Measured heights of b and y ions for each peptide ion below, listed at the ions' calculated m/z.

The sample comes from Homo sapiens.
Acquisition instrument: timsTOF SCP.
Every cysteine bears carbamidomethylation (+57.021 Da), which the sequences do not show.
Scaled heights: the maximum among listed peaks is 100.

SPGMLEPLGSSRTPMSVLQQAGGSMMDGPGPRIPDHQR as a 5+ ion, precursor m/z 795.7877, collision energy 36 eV
615.329  100 <y11++>
882.439  60 <b9+>
615.281  57 <b6+>
672.842  52 <y12++>
738.362  48 <y13++>
864.426  47 <b17++>
847.398  46 <y15++>
803.883  45 <y14++>
904.420  44 <y17++>
509.781  43 <y8++>
875.909  41 <y16++>
1003.968  39 <y19++>
921.501  37 <y7+>
440.236  35 <y3+>
373.154  34 <b4+>
242.114  33 <b3+>
586.818  33 <y10++>
657.330  32 <b13++>
712.333  28 <b7+>
825.417  28 <b8+>
939.939  28 <y18++>
969.471  28 <b10+>
814.892  27 <b16++>
771.376  26 <b15++>
984.998  26 <b19++>
652.316  25 <y5+>
486.238  23 <b5+>
1084.546  18 <b21++>
920.968  12 <b18++>
765.400  11 <y6+>
606.806  11 <b12++>

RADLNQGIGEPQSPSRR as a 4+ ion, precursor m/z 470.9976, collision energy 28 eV
570.299  100 <b5+>
343.172  74 <b3+>
414.228  65 <y7++>
698.358  58 <b6+>
456.257  44 <b4+>
507.260  42 <y9++>
418.252  41 <y3+>
365.701  39 <y6++>
463.246  37 <b9++>
640.323  34 <b12++>
755.379  34 <b7+>
827.448  33 <y7+>
656.342  25 <y12++>
301.672  19 <y5++>
563.802  19 <y10++>
713.363  19 <y13++>
592.313  17 <y11++>
515.305  16 <y4+>
602.337  15 <y5+>
730.395  15 <y6+>
228.632  10 <b4++>

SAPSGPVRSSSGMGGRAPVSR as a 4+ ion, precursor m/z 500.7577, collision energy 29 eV
581.293  100 <y12++>
458.272  98 <y4+>
624.809  92 <y13++>
529.309  65 <y5+>
256.129  63 <b3+>
400.230  56 <y8++>
371.720  55 <y7++>
537.777  42 <y11++>
361.219  21 <y3+>
913.452  21 <b20++>

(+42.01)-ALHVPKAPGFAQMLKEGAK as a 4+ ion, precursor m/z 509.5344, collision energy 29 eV
463.266  100 <b4+>
590.313  95 <y11++>
364.198  93 <b3+>
344.711  87 <b6++>
630.348  85 <b12++>
404.214  79 <y4+>
380.229  61 <b7++>
638.840  60 <y12++>
275.171  54 <y3+>
488.268  48 <y9++>
388.720  47 <y7++>
776.433  35 <y7+>
561.802  31 <y10++>
759.451  30 <b7+>
532.309  24 <y5+>
645.393  16 <y6+>
695.869  14 <b13++>
975.529  8 <y9+>

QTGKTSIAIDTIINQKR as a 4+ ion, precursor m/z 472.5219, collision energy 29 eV
658.399  100 <y5+>
545.315  80 <y4+>
603.310  55 <b6+>
303.214  46 <y2+>
716.394  45 <b7+>
987.558  43 <y8+>
494.283  40 <y8++>
516.278  40 <b5+>
872.531  30 <y7+>
431.272  24 <y3+>
287.135  20 <b3+>
771.484  19 <y6+>
829.483  16 <y15++>

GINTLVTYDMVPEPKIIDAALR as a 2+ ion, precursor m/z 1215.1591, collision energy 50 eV
430.277  100 <y4+>
598.356  61 <b6+>
359.240  54 <y3+>
862.467  49 <b8+>
1222.715  49 <y11+>
771.472  46 <y7+>
1207.603  44 <b11+>
699.404  43 <b7+>
658.388  37 <y6+>
499.287  36 <b5+>
1108.534  25 <b10+>
386.203  25 <b4+>
977.494  25 <b9+>
996.620  25 <y9+>
285.156  21 <b3+>

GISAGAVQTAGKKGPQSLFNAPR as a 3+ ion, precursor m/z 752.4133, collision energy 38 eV
735.912  100 <y14++>
457.252  90 <y4+>
543.788  90 <y10++>
786.436  82 <y15++>
457.241  77 <b6+>
556.309  72 <b7+>
607.836  71 <y11++>
964.029  62 <y19++>
515.277  60 <y9++>
258.145  53 <b3+>
329.182  53 <b4+>
343.209  52 <y3+>
935.518  52 <y18++>
900.000  51 <y17++>
717.404  48 <y6+>
850.466  48 <y16++>
1043.064  46 <y21++>
1086.569  45 <y10+>
700.394  36 <y13++>
804.436  10 <y7+>

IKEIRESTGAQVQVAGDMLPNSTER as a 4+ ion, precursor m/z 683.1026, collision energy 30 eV
703.337  100 <y6+>
891.971  84 <b17++>
352.172  75 <y6++>
408.714  64 <y7++>
1014.033  51 <b19++>
595.777  49 <y11++>
492.241  45 <y4+>
606.284  45 <y5+>
805.947  45 <b15++>
816.421  45 <y7+>
834.457  40 <b16++>
507.783  37 <b9++>
607.330  36 <b11++>
656.865  36 <b12++>
720.894  36 <b13++>
371.229  36 <b3+>
543.301  34 <b10++>
957.491  29 <b18++>
405.209  26 <y3+>
770.428  26 <b14++>
1062.488  20 <y9+>
1119.510  17 <y10+>
947.461  6 <y8+>

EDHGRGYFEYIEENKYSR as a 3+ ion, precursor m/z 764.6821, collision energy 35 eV
684.304  100 <b11++>
601.296  52 <y9++>
398.701  44 <y6++>
546.231  43 <b9++>
748.826  43 <b12++>
425.214  41 <y3+>
334.180  39 <y5++>
627.762  39 <b10++>
925.437  39 <y7+>
665.817  38 <y10++>
1091.454  37 <b9+>
439.157  34 <b4+>
382.136  33 <b3+>
667.352  31 <y5+>
262.151  30 <y2+>
870.368  29 <b14++>
481.709  29 <b8++>
519.764  28 <y8++>
553.309  28 <y4+>
595.258  27 <b5+>
813.347  25 <b13++>
955.955  25 <y15++>
463.222  24 <y7++>
408.175  23 <b7++>
1038.521  22 <y8+>
815.343  20 <b7+>
934.416  17 <b15++>
796.395  17 <y6+>
962.411  13 <b8+>
927.444  11 <y14++>
1254.517  9 <b10+>

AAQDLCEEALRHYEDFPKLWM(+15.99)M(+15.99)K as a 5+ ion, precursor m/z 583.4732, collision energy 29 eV
441.184  100 <y3+>
483.251  81 <y7++>
556.785  50 <y8++>
294.148  41 <y2+>
271.140  33 <b3+>
629.298  33 <b11++>
627.263  20 <y4+>
868.442  17 <y6+>
965.495  17 <y7+>
499.251  10 <b5+>
740.347  7 <y5+>